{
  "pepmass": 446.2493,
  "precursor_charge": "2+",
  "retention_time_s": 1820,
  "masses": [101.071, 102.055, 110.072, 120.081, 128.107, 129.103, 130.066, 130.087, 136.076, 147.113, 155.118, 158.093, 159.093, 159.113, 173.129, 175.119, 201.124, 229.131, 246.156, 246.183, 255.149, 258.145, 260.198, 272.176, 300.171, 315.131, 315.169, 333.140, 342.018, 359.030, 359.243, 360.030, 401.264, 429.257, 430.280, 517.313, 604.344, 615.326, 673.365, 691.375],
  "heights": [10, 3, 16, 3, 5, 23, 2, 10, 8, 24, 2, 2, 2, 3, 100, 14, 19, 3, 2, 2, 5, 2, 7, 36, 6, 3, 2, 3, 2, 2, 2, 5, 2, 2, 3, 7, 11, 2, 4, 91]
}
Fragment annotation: 175.12 = y1 +R | 246.16 = y2 +A | 359.24 = y3 +I | 430.28 = y4 +A | 517.31 = y5 +S | 604.34 = y6 +S | 691.38 = y7 +S | 201.12 = b2 +TV | 158.09 = y1-NH3 | 229.13 = y2-NH3 | 673.37 = y7-H2O | 173.13 = a2 | 333.14 = internal SSSA
Putative peptide: TVSSSAIAR (0.99)
Modified residues: none
Elemental formula: C36H66N12O14
Error: +2.1 ppm
Share of listed intensity explained: 58%
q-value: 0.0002
Precursor neutral mass: 890.484 Da
Order not fixed by the main ion series: T1-V2

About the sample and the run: Origin (species): Bombyx mori. Recorded for this sample: material: whole animal; time: pupa, day 3 post-pupation; stage: pupa. The digest was prepared with trypsin. Instrument used: Orbitrap Exploris 480. Fragmentation used: HCD.